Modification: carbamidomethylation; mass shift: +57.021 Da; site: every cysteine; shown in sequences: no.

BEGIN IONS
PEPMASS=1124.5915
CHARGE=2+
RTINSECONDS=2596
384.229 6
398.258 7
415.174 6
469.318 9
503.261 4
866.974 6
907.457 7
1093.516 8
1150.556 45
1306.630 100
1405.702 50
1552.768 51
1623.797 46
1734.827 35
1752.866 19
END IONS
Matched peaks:
  907.46 y7
  1093.52 y9
  1150.56 y10
  1306.63 y12
  1405.70 y13
  1552.77 y14
  1623.80 y15
  1734.83 y16-NH3
Shortlist:
* LVQGVQAFVGVGGEW[+31.9898]LNDLSK (35%)
* none of these (65%)
Observed mass: 2247.168 Da

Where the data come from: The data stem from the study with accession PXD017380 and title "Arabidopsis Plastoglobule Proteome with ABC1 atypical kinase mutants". Sample organism: Arabidopsis thaliana. Experimental condition: strain: Col-0; time: 2.5 weeks growth; medium: soil, 16 hour photoperiod. The protease here was trypsin. The instrument used was Q Exactive.